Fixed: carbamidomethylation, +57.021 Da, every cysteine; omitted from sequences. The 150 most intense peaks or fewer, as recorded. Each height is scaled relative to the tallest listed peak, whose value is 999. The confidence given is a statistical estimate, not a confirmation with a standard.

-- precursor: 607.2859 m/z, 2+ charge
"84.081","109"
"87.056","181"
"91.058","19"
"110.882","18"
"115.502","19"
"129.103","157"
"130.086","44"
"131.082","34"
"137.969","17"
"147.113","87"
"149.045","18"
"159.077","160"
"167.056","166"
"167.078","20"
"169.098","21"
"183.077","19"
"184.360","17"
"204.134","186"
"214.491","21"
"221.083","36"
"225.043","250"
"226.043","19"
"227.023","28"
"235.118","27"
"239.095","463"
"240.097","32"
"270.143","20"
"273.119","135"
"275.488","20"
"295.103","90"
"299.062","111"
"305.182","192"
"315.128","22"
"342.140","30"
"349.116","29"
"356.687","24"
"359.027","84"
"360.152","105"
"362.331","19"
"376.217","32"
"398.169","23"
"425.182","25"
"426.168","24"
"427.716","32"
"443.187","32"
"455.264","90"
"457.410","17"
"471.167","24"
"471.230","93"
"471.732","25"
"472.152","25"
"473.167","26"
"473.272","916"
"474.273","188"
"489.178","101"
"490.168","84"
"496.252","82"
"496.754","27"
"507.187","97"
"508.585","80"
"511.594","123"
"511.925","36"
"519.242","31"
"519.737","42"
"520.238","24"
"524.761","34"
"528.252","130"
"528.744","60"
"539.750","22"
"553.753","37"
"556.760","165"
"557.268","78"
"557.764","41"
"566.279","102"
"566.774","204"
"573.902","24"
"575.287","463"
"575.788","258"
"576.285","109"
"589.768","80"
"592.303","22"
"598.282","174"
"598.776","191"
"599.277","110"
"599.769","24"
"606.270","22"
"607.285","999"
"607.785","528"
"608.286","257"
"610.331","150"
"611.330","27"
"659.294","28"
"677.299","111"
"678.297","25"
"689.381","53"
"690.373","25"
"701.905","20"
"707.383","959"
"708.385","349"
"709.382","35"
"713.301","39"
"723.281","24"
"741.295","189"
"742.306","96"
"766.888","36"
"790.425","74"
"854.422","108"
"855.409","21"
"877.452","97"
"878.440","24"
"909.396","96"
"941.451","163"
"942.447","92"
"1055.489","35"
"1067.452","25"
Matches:
1. TGNSM[+15.9949]PHPATGK [0.99]
PTMs: oxidation on M5
Formula: C49H80N16O18S
Cleavages seen: 11 of 11
Species: Homo sapiens
Explained peaks:
mz,ion
607.29,parent^2
707.38,y7
473.27,y5
607.79,parent^2 iso1
575.29,parent-CH4SO^2
708.39,y7 iso1
575.79,parent-CH4SO^2 iso1
608.29,parent^2 iso2
305.18,y3
598.78,parent-NH3^2
741.30,b7
474.27,y5 iso1
204.13,y2
87.06,immonium N
598.28,parent-H2O^2
556.76,y11^2
941.45,y9
159.08,b2
129.10,y1-H2O
610.33,y6
273.12,b3
528.25,y10^2
677.30,b7-CH4SO
599.28,parent-NH3^2 iso1
576.29,parent-CH4SO^2 iso2
84.08,immonium K-NH3
854.42,y8
360.15,b4
489.18,b5-H2O
507.19,b5
877.45,y9-CH4SO
909.40,b9
471.23,y9^2
942.45,y9 iso1
455.26,y5-H2O
147.11,y1
496.25,y10-CH4SO^2
790.43,y8-CH4SO
689.38,y7-H2O
130.09,y1-NH3
519.74,y10-NH3^2
713.30,a7
1055.49,y10
709.38,y7 iso2
524.76,y11-CH4SO^2
131.08,a2
427.72,y8^2
376.22,y4
443.19,b5-CH4SO
519.24,y10-H2O^2
342.14,b4-H2O
349.12,internal NSM[+15.9949]
611.33,y6 iso1
235.12,internal PH
496.75,y10-CH4SO^2 iso1
1067.45,b11
678.30,b7-CH4SO iso1
471.73,y9^2 iso1
723.28,b7-H2O
520.24,y10-NH3^2 iso1
169.10,internal PA
270.14,internal PAT

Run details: Sample from Homo sapiens. Recorded for this sample: strain: HEK293T; material: cells. Protease for the digest: trypsin. Method used for fragmentation: HCD.